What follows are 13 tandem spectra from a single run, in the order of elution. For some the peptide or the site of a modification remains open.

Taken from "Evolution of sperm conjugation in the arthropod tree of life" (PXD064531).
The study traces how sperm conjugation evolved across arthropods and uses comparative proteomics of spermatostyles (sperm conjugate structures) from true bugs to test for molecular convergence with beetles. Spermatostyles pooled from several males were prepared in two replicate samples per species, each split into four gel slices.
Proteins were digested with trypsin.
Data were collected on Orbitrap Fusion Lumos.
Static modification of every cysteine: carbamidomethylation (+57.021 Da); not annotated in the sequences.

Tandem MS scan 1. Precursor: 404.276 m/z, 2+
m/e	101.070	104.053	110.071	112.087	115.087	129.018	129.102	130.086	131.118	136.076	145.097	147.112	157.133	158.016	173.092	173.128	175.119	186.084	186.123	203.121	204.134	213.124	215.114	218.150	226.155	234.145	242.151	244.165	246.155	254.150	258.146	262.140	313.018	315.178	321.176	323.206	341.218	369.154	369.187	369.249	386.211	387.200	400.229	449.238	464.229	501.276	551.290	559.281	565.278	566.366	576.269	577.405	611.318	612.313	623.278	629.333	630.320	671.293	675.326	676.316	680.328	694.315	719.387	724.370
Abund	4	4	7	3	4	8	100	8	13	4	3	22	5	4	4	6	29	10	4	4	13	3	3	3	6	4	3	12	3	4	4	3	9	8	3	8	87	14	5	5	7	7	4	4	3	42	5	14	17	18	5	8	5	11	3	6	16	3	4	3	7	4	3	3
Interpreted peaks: y1-H2O 129.102, y1-NH3 130.086, y1 147.112, y2-H2O 226.155, y2 244.165, y3-H2O 323.206, y3 341.218, y5 566.366
Call: IKPKPPK (confidence 60%)

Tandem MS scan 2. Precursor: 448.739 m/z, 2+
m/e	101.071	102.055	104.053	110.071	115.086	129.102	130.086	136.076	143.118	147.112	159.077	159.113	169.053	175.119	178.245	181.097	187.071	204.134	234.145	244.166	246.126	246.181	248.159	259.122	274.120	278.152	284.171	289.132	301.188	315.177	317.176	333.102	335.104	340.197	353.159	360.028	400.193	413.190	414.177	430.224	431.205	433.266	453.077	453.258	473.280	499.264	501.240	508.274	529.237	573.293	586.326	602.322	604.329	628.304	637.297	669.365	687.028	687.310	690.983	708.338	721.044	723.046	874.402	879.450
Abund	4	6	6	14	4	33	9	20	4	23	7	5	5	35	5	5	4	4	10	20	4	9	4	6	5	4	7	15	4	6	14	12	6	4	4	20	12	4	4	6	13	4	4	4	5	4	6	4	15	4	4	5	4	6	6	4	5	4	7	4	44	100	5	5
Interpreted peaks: none
Call: not identified

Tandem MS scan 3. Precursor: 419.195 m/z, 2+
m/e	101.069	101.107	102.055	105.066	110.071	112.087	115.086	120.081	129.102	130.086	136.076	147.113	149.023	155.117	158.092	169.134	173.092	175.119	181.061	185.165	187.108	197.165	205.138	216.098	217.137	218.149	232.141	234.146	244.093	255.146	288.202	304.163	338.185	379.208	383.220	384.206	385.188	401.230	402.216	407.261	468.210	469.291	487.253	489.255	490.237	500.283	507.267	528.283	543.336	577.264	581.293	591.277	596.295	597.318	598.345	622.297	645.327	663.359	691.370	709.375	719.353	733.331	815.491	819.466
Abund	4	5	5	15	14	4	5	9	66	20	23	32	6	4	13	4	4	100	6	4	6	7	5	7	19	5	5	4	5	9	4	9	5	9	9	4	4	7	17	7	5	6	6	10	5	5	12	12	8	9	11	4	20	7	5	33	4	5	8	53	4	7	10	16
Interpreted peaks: Imm-Q 101.069, Imm-R-NH3 112.087, Imm-F 120.081, y1-NH3 158.092, y1 175.119, b2 216.098, y2 232.141, y3 379.208, y4-H2O 489.255, y4-NH3 490.237, y4 507.267, y5 622.297, y6-NH3 733.331
Call: SQDQFGR (confidence 85%)
PTMs: none | Chemical formula: C34H52N12O13 | Share of listed intensity explained: 29% | Bond coverage: 5 of 6 | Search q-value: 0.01

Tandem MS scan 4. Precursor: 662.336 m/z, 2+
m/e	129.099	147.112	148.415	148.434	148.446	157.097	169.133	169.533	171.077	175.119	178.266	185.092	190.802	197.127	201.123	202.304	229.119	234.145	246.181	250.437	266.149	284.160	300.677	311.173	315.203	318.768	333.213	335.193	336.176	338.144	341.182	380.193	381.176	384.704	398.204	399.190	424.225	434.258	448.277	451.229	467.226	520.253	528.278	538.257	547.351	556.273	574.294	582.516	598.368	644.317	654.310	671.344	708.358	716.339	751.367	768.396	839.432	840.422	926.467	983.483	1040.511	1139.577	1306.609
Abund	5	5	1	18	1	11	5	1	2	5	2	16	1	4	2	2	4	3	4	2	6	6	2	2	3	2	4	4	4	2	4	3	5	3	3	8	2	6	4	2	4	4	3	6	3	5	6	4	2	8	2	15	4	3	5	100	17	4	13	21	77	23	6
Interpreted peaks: none
Call: not identified

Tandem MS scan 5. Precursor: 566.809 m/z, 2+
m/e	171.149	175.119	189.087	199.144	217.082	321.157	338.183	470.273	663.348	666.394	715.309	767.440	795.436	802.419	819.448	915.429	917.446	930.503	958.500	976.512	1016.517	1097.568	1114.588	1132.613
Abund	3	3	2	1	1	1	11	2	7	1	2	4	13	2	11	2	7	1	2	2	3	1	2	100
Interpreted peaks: none
Call: unknown

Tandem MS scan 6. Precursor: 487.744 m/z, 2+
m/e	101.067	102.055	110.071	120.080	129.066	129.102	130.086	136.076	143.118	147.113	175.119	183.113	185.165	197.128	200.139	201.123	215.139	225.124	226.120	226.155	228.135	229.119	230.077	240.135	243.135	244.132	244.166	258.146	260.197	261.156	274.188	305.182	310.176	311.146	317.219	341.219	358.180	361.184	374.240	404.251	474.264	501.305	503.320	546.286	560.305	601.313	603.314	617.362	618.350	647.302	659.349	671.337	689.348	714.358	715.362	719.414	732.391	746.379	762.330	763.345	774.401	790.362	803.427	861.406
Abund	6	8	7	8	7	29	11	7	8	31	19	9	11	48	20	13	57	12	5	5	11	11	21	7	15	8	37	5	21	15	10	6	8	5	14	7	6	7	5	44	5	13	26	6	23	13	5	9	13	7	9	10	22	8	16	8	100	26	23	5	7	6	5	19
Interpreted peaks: Imm-E 102.055, y1-H2O 129.102, y1-NH3 130.086, y1 147.113, y2-NH3 244.132, a3 258.146, y2 261.156, y3 374.240, y5 560.305, y6-H2O 671.337, y6 689.348
Call: GDLEADINK (confidence 90%)
PTMs: none | Chemical formula: C40H67N11O17 | Share of listed intensity explained: 17% | Bond coverage: 5 of 8

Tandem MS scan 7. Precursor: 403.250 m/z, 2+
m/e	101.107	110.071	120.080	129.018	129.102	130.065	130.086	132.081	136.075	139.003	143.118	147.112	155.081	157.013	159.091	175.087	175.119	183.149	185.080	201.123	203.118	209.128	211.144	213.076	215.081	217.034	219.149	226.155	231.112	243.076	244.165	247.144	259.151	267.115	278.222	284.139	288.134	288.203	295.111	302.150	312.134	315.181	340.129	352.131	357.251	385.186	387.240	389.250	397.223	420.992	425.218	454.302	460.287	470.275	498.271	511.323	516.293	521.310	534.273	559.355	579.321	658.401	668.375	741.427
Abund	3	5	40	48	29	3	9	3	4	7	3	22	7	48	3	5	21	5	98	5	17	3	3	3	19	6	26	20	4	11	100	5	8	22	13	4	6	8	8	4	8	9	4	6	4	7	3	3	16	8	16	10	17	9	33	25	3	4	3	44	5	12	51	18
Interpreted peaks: Imm-F 120.080, y1 175.119, a2 219.149, b2 247.144, y3 389.250, y4 460.287, y5 559.355
Call: FVVAITR (confidence 45%)
Probable second peptide in the scan: M[Oxidation]FGPLPK/2 at m/z 403.22, with y1 147.112, y2 244.165, b2 295.111, b3 352.131, y3 357.251, y4 454.302, y5 511.323

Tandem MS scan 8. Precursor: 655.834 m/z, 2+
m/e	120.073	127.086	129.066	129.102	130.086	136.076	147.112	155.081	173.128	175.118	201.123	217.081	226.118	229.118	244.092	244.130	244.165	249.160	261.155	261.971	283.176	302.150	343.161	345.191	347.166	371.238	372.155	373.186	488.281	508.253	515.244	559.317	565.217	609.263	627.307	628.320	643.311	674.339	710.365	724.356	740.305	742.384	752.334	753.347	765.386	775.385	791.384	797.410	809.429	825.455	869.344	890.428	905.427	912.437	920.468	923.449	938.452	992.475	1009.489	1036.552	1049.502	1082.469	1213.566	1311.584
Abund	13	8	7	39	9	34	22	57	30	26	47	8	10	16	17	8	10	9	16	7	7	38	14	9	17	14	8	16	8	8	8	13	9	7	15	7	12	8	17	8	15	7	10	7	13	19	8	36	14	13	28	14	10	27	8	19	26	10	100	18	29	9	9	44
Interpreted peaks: Imm-Y 136.076, a2 173.128, y1 175.118, b2 201.123, y4-H2O 508.253, y5 627.307, y7 797.410, y8 912.437, y9 1009.489, b10 1049.502
Call: SLTPDGLTYTSR (confidence 95%)
PTMs: none | Chemical formula: C56H91N15O21 | Share of listed intensity explained: 31% | Bond coverage: 7 of 11 | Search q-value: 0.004

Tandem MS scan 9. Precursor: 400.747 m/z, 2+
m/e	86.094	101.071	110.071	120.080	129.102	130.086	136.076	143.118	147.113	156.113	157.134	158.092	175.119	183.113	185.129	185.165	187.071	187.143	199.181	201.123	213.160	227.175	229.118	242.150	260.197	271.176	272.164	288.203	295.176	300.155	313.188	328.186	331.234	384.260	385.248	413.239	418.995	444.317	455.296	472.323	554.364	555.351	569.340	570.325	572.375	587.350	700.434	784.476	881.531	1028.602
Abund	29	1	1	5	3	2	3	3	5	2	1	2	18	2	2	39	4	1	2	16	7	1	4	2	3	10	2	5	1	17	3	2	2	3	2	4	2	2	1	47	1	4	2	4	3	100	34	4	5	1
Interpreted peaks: Imm-Q 101.071, y1-H2O 129.102, y1-NH3 130.086, y1 147.113, a2 201.123, b2 229.118, y2 260.197, y3 331.234, y4 444.317, y5-NH3 555.351, y5 572.375
Call: DLQLAIK (confidence 90%)
PTMs: none | Chemical formula: C36H65N9O11 | Share of listed intensity explained: 11% | Bond coverage: 5 of 6 | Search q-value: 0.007

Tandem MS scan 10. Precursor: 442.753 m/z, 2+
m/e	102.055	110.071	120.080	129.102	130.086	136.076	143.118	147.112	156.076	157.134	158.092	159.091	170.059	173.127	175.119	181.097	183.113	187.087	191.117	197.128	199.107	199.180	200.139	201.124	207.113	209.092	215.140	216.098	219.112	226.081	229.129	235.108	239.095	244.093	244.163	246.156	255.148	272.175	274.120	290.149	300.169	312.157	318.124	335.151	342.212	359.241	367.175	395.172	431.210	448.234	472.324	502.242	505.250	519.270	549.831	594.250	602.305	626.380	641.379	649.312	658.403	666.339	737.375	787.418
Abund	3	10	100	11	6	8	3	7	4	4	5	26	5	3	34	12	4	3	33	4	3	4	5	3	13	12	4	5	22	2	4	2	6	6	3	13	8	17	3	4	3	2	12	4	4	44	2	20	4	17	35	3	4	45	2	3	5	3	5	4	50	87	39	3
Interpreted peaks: a1 102.055, y1-NH3 158.092, Imm-W 159.091, y1 175.119, a2 199.107, b2-H2O 209.092, y2-NH3 229.129, y2 246.156, y3-NH3 342.212, y3 359.241, b3-H2O 395.172, y4 472.324, y5-NH3 641.379, y5 658.403
Call: EPWILAR (confidence 95%)
PTMs: none | Chemical formula: C42H65N11O10 | Share of listed intensity explained: 31% | Bond coverage: 5 of 6 | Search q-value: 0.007
Probable second peptide in the scan: FAFALCR/2 at m/z 442.73, with b2 219.112, y2 335.151, y3 448.234, y4 519.270, y5 666.339, y6 737.375

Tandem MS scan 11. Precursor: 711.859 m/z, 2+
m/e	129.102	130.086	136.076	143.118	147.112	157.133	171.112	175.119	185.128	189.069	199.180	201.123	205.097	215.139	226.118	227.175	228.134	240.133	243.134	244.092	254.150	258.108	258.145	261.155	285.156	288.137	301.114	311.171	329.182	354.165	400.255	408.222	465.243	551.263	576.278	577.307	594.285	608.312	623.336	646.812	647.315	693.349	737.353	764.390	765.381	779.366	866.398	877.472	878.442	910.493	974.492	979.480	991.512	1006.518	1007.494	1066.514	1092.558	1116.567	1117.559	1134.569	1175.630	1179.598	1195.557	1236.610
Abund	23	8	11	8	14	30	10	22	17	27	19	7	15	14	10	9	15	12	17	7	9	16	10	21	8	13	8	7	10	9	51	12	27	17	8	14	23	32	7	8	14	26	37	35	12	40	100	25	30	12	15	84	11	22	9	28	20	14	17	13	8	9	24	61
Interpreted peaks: none
Call: unknown
A peptide near this m/z would explain some peaks: MGVQEIAVEGFNK/2 at m/z 711.36, with y1 147.112, b2 189.069, y2 261.155, b3 288.137, y3 408.222, y4 465.243, y5 594.285, y7 764.390, y8 877.472, y9 1006.518

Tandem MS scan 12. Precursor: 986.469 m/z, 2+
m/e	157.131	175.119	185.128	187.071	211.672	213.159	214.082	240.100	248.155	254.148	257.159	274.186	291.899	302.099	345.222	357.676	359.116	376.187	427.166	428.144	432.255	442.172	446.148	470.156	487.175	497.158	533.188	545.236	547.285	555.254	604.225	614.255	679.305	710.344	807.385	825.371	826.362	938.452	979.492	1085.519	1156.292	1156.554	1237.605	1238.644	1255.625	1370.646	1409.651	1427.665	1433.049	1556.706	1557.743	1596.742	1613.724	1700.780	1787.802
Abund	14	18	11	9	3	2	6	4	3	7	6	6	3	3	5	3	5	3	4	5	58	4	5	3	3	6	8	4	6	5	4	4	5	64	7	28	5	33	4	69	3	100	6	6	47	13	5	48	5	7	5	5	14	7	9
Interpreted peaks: none
Call: none found

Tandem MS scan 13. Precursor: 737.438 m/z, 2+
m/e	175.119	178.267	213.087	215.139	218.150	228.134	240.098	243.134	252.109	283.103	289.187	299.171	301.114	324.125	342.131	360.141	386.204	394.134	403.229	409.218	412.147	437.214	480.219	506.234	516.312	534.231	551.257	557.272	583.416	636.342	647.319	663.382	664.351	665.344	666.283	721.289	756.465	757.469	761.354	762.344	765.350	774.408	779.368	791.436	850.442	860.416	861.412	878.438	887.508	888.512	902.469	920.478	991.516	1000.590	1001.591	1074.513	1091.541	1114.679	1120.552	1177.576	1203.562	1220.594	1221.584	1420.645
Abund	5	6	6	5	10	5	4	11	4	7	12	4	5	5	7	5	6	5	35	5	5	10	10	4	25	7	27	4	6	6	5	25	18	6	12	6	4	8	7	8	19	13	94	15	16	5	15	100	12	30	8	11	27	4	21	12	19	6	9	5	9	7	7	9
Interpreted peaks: none
Call: no confident match
A peptide near this m/z would explain some peaks: LGEHNIDVLEGNEQFINAAK/3 at m/z 737.71, with y2 218.150, y3 289.187, y4 403.229, b4 437.214, y5 516.312, b5 551.257, y6 663.382, b7 779.368, y7 791.436, b8 878.438, y8 920.478, b9 991.516, y10 1091.541, y11 1220.594